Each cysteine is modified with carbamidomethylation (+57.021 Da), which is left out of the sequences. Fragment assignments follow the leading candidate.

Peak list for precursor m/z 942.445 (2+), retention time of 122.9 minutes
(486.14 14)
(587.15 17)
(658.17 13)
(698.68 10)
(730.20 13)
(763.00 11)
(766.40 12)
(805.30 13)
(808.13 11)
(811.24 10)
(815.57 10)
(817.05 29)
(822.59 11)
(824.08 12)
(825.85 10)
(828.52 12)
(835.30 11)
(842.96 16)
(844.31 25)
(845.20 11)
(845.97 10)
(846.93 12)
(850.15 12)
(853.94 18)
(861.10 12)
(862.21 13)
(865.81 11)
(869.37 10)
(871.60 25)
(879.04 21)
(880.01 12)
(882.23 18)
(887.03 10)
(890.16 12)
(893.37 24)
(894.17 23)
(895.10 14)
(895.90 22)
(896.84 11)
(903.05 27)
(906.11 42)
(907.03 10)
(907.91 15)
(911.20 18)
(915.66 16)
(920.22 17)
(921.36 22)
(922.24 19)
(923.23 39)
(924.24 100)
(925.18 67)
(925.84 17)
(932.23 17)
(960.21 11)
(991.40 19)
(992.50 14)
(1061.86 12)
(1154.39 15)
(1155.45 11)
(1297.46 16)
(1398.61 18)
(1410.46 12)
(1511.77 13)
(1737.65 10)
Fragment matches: 587.15 is y5 | 658.17 is y6 | 844.31 is y8 | 991.40 is y9 | 1154.39 is y10 | 1398.61 is y12 | 1511.77 is y13 | 486.14 is b4 | 730.20 is b6 | 893.37 is b7 | 1297.46 is b11 | 1410.46 is b12 | 1737.65 is b15 | 845.20 is y8 M+1 | 992.50 is y9 M+1
Peptide candidates:
#1 [Acetyl]-SDQIDEYFDAALDLVK: high
Modifications: acetylation on the N-terminus; Molecular formula: C84H126N18O31; Residues whose order the peaks leave open: S1-Q3, D5-E6, D9-A10, D13-V15

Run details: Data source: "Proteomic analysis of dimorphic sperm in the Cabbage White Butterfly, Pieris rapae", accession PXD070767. Material from Pieris rapae rapae was analysed. The sample: health: wild-caught adult male. Proteins were subjected to digestion with trypsin. Peptides were fragmented with CID and the spectra were recorded on Orbitrap Fusion Lumos. MS2 resolution: low (0.5 m/z tolerance).